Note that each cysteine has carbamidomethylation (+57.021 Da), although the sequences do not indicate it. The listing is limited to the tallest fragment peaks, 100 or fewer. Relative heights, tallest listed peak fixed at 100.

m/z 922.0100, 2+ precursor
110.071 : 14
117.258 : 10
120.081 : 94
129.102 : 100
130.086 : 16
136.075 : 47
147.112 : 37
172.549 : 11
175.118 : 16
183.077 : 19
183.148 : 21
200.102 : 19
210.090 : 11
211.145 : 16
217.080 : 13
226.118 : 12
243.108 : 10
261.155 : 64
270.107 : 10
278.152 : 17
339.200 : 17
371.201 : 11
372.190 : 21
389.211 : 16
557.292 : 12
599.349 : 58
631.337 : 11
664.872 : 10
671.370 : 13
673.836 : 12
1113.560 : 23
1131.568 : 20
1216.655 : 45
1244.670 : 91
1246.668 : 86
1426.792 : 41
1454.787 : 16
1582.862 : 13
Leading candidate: (+26)-LFLDRDLMTLPIQNK
Match confidence: 85%
Modifications: an acetaldehyde adduct on the N-terminus
Theoretical neutral mass: 1842.0073 Da
Share of listed intensity explained: 63%
Species: Homo sapiens
Labelled peaks:
- 129.102: y1-H2O
- 120.081: imm. F
- 1244.670: b10
- 261.155: y2
- 599.349: y5
- 147.112: y1
- 1113.560: b9-H2O
- 183.148: internal-LP-CO
- 372.190: y3-NH3
- 1131.568: b9
- 339.200: internal-PIQ
- 130.086: y1-NH3
- 389.211: y3
- 1454.787: b12
- 211.145: internal-LP
- 671.370: b11++
- 1582.862: b13
- 557.292: b9-H2O++
- 371.201: y3-H2O
- 664.872: y11++
- 243.108: internal-QN

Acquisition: The sample comes from Homo sapiens. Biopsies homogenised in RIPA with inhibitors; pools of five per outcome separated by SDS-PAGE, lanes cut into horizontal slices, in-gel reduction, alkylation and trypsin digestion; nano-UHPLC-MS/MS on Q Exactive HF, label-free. Conditions of this sample: run type: fraction series; material: kidney cortex biopsy, pooled; fraction: gel slice 15. The sample was digested using trypsin. Data were collected on Q Exactive HF.